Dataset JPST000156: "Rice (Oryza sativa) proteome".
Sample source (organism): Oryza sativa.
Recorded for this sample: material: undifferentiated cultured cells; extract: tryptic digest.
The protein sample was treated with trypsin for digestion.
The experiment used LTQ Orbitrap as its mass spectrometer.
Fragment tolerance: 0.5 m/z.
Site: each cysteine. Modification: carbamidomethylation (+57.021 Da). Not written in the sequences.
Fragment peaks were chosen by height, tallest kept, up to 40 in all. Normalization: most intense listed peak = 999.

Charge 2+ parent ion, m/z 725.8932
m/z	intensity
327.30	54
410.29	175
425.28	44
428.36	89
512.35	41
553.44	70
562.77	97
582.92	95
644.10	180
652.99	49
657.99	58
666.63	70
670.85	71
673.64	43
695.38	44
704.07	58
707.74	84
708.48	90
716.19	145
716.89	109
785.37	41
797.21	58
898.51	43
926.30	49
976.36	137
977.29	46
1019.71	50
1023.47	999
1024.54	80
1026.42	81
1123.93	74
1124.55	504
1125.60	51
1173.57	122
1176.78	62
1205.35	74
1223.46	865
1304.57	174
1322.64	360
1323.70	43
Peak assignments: {"b3": 327.30, "b4-18": 410.29, "y3": 425.28, "b4": 428.36, "y8^2": 512.35, "y4": 553.44, "y9^2": 562.77, "precursor-18^2": 716.89, "b7": 785.37, "y6": 797.21, "b8": 898.51, "y7": 926.30, "y8": 1023.47, "y8 13C": 1024.54, "b9": 1026.42, "y9": 1124.55, "y9 13C": 1125.60, "b10": 1173.57, "y10": 1223.46, "b11": 1304.57, "y11": 1322.64, "y11 13C": 1323.70}
Peptide: KVVTPEMLQFMK
Chance of being right: 99%
PTMs: none; Elemental formula: C66H111N15O17S2; Bonds covered: 11 of 11; Stretches of unproven order: none